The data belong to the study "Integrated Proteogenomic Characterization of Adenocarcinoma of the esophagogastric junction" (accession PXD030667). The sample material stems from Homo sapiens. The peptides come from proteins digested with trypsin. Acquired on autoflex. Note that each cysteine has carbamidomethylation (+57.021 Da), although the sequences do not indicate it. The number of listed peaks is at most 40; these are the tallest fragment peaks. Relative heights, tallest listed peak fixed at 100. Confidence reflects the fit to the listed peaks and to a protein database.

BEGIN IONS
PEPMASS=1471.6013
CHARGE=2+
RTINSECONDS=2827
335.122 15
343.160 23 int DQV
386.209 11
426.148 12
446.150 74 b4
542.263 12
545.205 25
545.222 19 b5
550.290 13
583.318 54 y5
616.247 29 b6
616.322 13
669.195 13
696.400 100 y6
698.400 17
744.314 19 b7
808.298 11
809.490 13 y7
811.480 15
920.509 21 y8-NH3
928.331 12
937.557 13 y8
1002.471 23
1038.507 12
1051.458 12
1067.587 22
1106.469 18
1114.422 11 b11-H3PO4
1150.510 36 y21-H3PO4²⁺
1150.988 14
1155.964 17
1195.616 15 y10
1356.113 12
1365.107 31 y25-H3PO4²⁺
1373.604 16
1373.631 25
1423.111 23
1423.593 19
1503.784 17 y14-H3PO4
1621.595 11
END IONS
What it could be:
* DSDQVAQS(ph)DGEES(ph)PAAEEQLLGEHIK - probable
PTMs: phosphorylation on S8 and phosphorylation on S13
Molecular formula: C114H182N32O55P2
Calculated monoisotopic mass: 2941.1904 Da
Precursor mass error: -0.8 ppm
Bonds covered: 9 of 25
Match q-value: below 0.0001
From protein: Protein transport protein Sec31A (SEC31A, O94979)
Order taken from the database: D1-Q4, S8-A16, G22-K26